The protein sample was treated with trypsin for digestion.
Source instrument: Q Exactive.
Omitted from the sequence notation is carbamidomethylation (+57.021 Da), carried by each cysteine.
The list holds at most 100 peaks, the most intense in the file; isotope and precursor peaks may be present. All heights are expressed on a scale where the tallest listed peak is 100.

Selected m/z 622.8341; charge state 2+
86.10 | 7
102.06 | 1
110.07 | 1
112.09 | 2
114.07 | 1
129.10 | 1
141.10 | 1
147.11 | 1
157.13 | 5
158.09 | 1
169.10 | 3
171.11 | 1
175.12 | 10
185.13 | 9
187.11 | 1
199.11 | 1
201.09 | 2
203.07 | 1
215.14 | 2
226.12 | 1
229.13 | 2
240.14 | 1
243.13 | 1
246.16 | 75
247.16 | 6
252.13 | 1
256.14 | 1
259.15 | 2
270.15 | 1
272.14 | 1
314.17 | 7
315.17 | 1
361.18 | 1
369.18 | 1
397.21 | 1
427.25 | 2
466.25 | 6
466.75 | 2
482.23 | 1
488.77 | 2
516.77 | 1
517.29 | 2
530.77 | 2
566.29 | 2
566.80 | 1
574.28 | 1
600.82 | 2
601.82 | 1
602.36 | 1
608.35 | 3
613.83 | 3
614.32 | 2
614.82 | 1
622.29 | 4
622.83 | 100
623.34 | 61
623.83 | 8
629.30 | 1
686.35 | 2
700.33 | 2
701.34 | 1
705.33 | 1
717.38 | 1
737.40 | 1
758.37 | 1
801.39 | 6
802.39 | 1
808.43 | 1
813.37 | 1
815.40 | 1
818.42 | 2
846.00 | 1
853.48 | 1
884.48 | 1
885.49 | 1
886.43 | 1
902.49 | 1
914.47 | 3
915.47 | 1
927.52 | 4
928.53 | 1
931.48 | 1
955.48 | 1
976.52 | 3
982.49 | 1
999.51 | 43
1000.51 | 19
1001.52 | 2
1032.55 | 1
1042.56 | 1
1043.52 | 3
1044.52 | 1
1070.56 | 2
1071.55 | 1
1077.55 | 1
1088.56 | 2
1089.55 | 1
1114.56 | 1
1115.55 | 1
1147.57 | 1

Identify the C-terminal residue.
Arginine, R.

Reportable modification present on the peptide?
The answer is no.

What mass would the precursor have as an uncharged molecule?
The expression (m/z − 1.00728) × 2 evaluates to 1243.654 Da.

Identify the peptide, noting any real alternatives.
1. LAELTAERDAR | 99%

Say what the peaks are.
86.10: immonium L/I
102.06: immonium E
112.09: immonium R-NH3
157.13: a2
158.09: y1-NH3
175.12: y1
185.13: b2
201.09: internal-AE
215.14: internal-LT
229.13: y2-NH3
243.13: internal-EL
246.16: y2
247.16: y2 M+1
272.14: internal-RD
314.17: b3
315.17: b3 M+1
361.18: y3
427.25: b4
466.25: y8^2+
466.75: y8^2+ M+1
517.29: y4
530.77: y9^2+
566.29: y10^2+
566.80: y10^2+ M+1
613.83: precursor-H2O^2+
622.83: precursor^2+
623.34: precursor^2+ M+1
623.83: precursor^2+ M+2
629.30: y5-NH3
700.33: y6-NH3
701.34: y6-NH3 M+1
801.39: y7-NH3
802.39: y7-NH3 M+1
818.42: y7
884.48: b8
885.49: b8 M+1
914.47: y8-NH3
915.47: y8-NH3 M+1
982.49: b9-NH3
999.51: b9
1000.51: b9 M+1
1001.52: b9 M+2
1042.56: a10
1043.52: y9-NH3
1044.52: y9-NH3 M+1
1070.56: b10
1071.55: b10 M+1
1114.56: y10-NH3
1115.55: y10-NH3 M+1